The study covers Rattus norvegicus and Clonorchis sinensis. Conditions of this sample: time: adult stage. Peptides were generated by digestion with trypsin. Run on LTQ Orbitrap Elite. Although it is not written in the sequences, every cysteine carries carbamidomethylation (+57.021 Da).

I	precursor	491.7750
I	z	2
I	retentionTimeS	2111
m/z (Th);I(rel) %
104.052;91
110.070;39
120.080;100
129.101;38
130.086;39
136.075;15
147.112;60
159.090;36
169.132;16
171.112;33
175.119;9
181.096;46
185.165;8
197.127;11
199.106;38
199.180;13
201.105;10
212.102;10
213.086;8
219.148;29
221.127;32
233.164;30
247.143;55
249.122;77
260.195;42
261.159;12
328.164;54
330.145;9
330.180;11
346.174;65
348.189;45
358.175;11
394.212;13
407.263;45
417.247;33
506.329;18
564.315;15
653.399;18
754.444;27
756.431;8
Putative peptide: MPTFVFLK, probability 99%
Mods: none; Molecular formula: C49H75N9O10S; Calculated monoisotopic mass: 981.5358 Da; Intensity explained: 57%; Bonds covered: 6 of 7; Measured neutral mass: 981.535 Da
Assigned peaks: 147.112 (y1); 260.195 (y2); 407.263 (y3); 506.329 (y4); 653.399 (y5); 754.444 (y6); 330.145 (b3); 129.101 (y1-H2O); 130.086 (y1-NH3); 417.247 (y7-H2O^2); 201.105 (a2); 328.164 (int. PTF-H2O); 330.180 (int. TFV-H2O); 346.174 (int. PTF); 348.189 (int. TFV); 394.212 (int. FVF); 104.052 (immonium M); 120.080 (immonium F)